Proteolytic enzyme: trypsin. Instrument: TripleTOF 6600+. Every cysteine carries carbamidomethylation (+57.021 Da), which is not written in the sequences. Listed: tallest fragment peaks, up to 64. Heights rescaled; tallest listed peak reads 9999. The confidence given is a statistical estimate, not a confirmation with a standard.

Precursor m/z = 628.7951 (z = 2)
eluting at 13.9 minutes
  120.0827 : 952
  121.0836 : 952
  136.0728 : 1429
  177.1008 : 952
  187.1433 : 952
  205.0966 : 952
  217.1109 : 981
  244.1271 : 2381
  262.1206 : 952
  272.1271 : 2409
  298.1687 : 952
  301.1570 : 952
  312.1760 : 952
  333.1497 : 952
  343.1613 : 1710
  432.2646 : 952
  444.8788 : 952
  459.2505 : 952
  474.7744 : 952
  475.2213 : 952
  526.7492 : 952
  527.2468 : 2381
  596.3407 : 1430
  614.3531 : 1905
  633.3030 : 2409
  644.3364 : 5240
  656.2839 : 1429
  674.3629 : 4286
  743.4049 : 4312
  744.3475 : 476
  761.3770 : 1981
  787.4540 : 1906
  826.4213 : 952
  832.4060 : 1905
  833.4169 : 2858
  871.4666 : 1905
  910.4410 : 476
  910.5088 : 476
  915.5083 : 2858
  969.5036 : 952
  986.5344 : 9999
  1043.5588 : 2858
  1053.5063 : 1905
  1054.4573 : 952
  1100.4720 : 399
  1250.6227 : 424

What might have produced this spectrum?
GFGYAQSSFHR
ID confidence: 0.99

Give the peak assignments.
[(312.1760, "y2+"), (459.2505, "y3+"), (633.3030, "y5+"), (761.3770, "y6+"), (832.4060, "y7+"), (526.7492, "y9++"), (205.0966, "b2+"), (262.1206, "b3+"), (744.3475, "y6-NH3+"), (177.1008, "a2+"), (120.0827, "immonium F"), (136.0728, "immonium Y")]

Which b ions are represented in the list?
b2 and b3.

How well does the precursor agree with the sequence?
theoretical_mz=628.7940; error=+1.8 ppm.

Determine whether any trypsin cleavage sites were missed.
Missed cleavages: none.